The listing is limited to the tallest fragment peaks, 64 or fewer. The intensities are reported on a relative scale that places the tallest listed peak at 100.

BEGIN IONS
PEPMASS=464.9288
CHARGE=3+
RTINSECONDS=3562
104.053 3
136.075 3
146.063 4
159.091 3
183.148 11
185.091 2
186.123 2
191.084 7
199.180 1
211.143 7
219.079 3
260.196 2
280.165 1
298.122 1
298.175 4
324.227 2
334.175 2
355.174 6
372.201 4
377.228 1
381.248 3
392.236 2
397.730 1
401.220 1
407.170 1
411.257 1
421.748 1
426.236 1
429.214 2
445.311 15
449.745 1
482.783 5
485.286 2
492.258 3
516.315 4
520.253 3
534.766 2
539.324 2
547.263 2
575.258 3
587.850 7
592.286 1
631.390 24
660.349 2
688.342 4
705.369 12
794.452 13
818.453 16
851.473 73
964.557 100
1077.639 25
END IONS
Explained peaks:
ion	m/z
y2	260.196
y3	445.311
y4	631.390
y5	794.452
y5++	397.730
y6	851.473
y6++	426.236
y7	964.557
y7++	482.783
y8	1077.639
y8++	539.324
y9++	587.850
y9+++	392.236
b2	219.079
b4	429.214
b3-H2O	298.122
a2	191.084
a4	401.220
internal PI-CO	183.148
internal SP	185.091
internal PI	211.143
internal SPI-H2O	280.165
internal SPI	298.175
internal PIL	324.227
internal LGY	334.175
internal WK[Carbamidomethyl]	372.201
internal PILG	381.248
internal GYW	407.170
internal SPIL	411.257
internal WK[Carbamidomethyl]I	485.286
internal LGYW	520.253
internal GYWK[Carbamidomethyl]	592.286
immonium M	104.053
immonium Y	136.075
immonium W	159.091
Sequence: MSPILGYWK[Carbamidomethyl]IK
Posterior probability: 0.80
Lower-ranked matches: MSPILGYWKIK[Carbamidomethyl] 0.05
Positional isomers that this scan does not fully resolve.
From protein: Glutathione S-transferase class-mu 26 kDa isozyme (P08515)
Position in protein: 1-11
Taxon: Schistosoma japonicum
Observed mass: 1391.765 Da

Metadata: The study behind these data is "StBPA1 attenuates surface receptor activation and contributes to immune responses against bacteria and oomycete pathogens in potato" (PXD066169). Sample origin: Solanum tuberosum. Digestion: trypsin. Mass spectrometer: Q Exactive.